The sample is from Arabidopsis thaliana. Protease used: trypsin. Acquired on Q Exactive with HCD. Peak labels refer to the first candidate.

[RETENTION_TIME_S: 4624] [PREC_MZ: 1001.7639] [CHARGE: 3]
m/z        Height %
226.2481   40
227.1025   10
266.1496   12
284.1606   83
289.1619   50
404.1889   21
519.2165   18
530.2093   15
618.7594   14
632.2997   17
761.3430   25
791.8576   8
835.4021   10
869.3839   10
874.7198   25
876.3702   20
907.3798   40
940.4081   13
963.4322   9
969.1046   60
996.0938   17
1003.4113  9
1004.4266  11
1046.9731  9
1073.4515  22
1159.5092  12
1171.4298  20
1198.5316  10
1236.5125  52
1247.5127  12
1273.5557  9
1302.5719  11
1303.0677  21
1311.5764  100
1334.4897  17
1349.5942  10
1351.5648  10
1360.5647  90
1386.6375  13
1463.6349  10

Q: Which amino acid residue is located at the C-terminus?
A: Residue: arginine (R).

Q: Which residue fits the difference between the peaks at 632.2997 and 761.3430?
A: Measured gap 129.0433 versus residue mass 129.0426: a match to glutamate (E).

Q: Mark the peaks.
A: int. PE = 227.1025, b3-H2O+ = 266.1496, b3+ = 284.1606, y2+ = 289.1619, y3+ = 404.1889, y4+ = 519.2165, int. PESTD = 530.2093, y10-H3PO4++ = 618.7594, y5+ = 632.2997, y6+ = 761.3430, b16++ = 835.4021, y7+ = 876.3702, y23+++ = 907.3798, precursor-H3PO4+++ = 969.1046, precursor-NH3+++ = 996.0938, y8+ = 1004.4266, y18-H3PO4++ = 1046.9731, y9-H3PO4+ = 1073.4515, y9+ = 1171.4298, y21-H3PO4++ = 1198.5316, y10-H3PO4+ = 1236.5125, y21++ = 1247.5127, b13-H2O+ = 1311.5764, y10+ = 1334.4897, y11-H3PO4+ = 1349.5942, y23-H2O++ = 1351.5648, y23++ = 1360.5647, y12-H3PO4+ = 1463.6349

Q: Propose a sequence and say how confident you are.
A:
1) SPVPESTDGSKDELNIYS(+79.97)QDELDDNR	high, 99%